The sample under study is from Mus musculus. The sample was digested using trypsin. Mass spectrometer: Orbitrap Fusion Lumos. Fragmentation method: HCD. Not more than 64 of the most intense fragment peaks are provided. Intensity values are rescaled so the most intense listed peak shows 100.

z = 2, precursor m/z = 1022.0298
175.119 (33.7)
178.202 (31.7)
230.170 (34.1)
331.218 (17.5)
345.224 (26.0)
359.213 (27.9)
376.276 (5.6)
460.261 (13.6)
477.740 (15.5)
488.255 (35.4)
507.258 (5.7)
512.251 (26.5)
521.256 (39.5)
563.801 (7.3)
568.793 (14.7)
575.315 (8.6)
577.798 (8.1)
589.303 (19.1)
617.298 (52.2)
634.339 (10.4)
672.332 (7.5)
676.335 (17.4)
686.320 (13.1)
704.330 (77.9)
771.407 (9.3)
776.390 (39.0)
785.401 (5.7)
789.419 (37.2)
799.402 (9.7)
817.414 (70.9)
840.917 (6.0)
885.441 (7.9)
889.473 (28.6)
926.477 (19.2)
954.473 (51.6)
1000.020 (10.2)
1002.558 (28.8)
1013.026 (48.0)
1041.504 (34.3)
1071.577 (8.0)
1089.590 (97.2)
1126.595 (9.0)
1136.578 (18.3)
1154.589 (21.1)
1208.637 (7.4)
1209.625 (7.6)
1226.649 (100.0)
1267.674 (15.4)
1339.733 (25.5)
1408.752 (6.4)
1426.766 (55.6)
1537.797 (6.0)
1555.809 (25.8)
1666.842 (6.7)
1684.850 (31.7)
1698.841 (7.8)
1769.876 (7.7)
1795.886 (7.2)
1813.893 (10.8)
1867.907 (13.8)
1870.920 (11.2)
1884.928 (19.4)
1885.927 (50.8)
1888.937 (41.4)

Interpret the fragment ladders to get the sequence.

The precursor appears at m/z 1022.0298 with charge 2+; its neutral mass is 2042.045 Da.

y ladder (C-terminus first), start = water + proton (19.018):
y1 175.119: +156.101 = R
y3 345.224: +170.105 = a gap consistent with A + V, or G + L/I
y5 575.315: +230.091 = a gap consistent with E + T, or M + V
y7 776.390: +201.075 = a gap consistent with N + S
y8 889.473: +113.083 = L/I
y9 1002.558: +113.085 = L/I
y10 1089.590: +87.032 = S
y11 1226.649: +137.059 = H
y12 1339.733: +113.084 = L/I
y13 1426.766: +87.033 = S
y14 1555.809: +129.043 = E
y15 1684.850: +129.041 = E
From: last y ion; to: whole peptide (MH+); difference: 358.20 = E with the terminal +229.16

Take a proton (1.007) as the start and read the b series from the N-terminus:
b1 359.213: +358.206 = E with the terminal +229.16
b2 488.255: +129.042 = E
b3 617.298: +129.043 = E
b4 704.330: +87.032 = S
b5 817.414: +113.084 = L/I
b6 954.473: +137.059 = H
b7 1041.504: +87.031 = S
b8 1154.589: +113.085 = L/I
b9 1267.674: +113.085 = L/I
b ion 1698.841: +431.167 = an unread stretch
b ion 1769.876: +71.035 = A
Gap from the last b ion to MH+ - H2O: 255.17 = a gap consistent with R + V

Given the precursor mass, the b ion at 1769.876 and the y ion at 175.119 break bonds that are 99.06 apart: V

Result: [+229.1629]-EEESLHSLL<201.075><230.091>AVR, incomplete where a mass is shown. Read L as L or I.

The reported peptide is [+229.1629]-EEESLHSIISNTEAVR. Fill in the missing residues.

201.075 = SN (calculated 201.075)
230.091 = TE (calculated 230.090)
Total: 2042.048 Da calculated, 2042.045 Da from the precursor.

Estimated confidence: 99%
Marked peaks: y1 (175.119), tag ion (230.170), a1 (331.218), y3 (345.224), b1 (359.213), a2 (460.261), b2 (488.255), b8-H2O 2+ (568.793), y5 (575.315), b8 2+ (577.798), a3 (589.303), b3 (617.298), b9 2+ (634.339), y6-NH3 (672.332), a4 (676.335), b4-H2O (686.320), b4 (704.330), y7 (776.390), b12 2+ (785.401), a5 (789.419), b5-H2O (799.402), b5 (817.414), b13-H2O 2+ (840.917), b14 2+ (885.441), y8 (889.473), a6 (926.477), b6 (954.473), y9 (1002.558), precursor-H2O 2+ (1013.026), b7 (1041.504), y10-H2O (1071.577), y10 (1089.590), a8 (1126.595), b8-H2O (1136.578), b8 (1154.589), y11-H2O (1208.637), y11-NH3 (1209.625), y11 (1226.649), b9 (1267.674), y12 (1339.733), y13-H2O (1408.752), y13 (1426.766), y14-H2O (1537.797), y14 (1555.809), y15-H2O (1666.842), y15 (1684.850), b13 (1698.841), b14 (1769.876)